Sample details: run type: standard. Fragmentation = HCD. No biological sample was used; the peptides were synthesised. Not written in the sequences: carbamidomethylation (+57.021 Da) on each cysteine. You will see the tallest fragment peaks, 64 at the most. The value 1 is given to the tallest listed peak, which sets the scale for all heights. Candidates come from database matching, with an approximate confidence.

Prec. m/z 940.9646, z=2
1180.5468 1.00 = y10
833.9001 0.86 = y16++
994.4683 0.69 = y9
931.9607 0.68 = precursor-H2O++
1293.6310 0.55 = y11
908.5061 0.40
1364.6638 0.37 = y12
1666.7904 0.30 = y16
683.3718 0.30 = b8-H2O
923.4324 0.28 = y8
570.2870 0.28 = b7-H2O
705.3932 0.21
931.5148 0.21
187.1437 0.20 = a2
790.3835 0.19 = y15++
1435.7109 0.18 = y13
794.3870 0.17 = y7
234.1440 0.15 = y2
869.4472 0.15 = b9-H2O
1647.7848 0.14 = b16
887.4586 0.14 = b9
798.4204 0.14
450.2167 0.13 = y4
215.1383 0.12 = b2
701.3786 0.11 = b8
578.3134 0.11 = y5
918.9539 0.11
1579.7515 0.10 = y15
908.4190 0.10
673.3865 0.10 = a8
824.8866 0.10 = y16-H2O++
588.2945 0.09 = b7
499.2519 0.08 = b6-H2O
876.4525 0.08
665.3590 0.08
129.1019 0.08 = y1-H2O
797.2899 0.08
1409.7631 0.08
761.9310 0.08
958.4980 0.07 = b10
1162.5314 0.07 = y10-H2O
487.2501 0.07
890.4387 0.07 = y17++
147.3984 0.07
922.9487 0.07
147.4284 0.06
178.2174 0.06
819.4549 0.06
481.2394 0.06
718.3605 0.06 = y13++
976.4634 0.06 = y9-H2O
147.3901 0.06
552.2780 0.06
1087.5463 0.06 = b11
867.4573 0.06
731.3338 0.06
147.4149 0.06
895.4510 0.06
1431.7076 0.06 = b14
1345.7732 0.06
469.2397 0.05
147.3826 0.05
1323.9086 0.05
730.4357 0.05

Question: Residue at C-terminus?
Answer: K = lysine.

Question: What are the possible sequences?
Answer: TLSGSAALWAESEKSESK (confidence 99%)

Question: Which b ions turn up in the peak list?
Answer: b2, b7, b8, b9, b10, b11, b14 and b16.

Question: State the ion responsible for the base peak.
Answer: You are looking at y10 at m/z 1180.5468, which corresponds to the last 10 residues (WAESEKSESK), charge 1+.

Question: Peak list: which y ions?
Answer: y2, y4, y5, y7, y8, y9, y10, y11, y12, y13, y15, y16 and y17.